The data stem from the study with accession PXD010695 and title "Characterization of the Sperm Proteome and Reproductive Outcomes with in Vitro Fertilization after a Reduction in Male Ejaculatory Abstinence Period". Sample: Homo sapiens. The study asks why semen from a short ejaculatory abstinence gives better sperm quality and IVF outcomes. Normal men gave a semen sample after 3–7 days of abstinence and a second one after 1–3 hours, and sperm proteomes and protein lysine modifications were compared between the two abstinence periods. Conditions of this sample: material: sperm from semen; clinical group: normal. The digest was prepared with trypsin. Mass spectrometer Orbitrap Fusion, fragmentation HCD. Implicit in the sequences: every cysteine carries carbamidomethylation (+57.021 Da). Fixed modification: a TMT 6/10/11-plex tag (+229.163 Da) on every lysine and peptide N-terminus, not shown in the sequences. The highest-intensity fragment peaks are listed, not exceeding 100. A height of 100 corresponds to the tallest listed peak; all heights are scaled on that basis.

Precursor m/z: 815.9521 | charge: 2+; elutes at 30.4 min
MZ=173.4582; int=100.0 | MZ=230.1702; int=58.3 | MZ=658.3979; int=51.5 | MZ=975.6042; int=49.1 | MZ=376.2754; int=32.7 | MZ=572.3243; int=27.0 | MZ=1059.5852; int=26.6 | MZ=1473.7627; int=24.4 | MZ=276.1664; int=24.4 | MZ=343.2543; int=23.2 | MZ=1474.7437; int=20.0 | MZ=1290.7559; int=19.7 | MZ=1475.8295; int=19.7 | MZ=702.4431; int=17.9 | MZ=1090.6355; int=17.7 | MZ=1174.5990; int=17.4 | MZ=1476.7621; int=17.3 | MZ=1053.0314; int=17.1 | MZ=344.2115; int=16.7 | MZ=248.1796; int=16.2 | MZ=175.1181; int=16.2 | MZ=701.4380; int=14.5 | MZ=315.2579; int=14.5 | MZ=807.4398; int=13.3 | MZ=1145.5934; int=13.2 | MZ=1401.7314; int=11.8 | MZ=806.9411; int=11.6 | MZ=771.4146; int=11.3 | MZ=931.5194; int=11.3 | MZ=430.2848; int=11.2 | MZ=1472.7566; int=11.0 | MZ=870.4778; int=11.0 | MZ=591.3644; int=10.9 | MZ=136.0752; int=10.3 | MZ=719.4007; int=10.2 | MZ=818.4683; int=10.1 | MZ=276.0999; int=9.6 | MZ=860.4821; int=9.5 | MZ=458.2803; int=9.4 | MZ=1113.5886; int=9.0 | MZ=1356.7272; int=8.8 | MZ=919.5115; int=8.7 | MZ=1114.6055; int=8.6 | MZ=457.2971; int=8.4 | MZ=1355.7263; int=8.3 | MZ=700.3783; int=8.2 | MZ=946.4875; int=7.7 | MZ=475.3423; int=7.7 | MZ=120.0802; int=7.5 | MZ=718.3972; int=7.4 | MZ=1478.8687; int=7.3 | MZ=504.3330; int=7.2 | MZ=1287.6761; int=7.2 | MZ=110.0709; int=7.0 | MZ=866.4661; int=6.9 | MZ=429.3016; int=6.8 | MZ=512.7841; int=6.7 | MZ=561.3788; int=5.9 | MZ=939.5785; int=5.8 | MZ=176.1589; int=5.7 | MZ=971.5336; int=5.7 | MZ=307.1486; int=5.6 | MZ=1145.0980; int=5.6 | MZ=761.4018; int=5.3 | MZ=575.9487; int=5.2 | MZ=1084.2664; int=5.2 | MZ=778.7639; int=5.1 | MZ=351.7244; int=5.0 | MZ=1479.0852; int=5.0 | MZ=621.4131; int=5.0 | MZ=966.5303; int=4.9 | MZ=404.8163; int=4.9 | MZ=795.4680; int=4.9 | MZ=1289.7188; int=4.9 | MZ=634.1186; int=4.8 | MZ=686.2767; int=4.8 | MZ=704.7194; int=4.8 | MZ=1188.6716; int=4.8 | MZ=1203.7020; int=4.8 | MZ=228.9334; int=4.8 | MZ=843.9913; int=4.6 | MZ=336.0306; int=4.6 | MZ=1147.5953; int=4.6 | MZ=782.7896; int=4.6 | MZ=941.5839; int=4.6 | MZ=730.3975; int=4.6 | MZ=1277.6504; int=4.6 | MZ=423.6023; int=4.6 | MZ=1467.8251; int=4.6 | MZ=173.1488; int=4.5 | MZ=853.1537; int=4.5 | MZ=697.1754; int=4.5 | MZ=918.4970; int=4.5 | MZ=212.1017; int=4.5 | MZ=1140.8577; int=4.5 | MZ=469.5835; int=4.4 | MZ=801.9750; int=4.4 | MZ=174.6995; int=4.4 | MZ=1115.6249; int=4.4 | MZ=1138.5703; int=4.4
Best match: NIDQAVTAALETR
P(correct): 0.99
Also possible: none
Modifications: only the fixed ones
Chemical formula: C66[13C]4H120N19[15N]O24
Calculated monoisotopic mass: 1629.8889 Da
Error: +0.5 ppm
Matched intensity: 28%
Bond coverage: 10 of 12
Observed mass: 1629.890 Da
Stretches of unproven order: L10-E11
What each peak is: 175.1181 y1 | 276.1664 y2 | 761.4018 y7 | 860.4821 y8 | 931.5194 y9 | 1059.5852 y10 | 1174.5990 y11 | 1287.6761 y12 | 344.2115 b1 | 457.2971 b2 | 572.3243 b3 | 700.3783 b4 | 771.4146 b5 | 870.4778 b6 | 971.5336 b7 | 1113.5886 b9 | 1355.7263 b11 | 429.3016 a2 | 806.9411 precursor-H2O++ | 807.4398 precursor-NH3++ | 230.1702 whole tag | 1356.7272 b11 M+1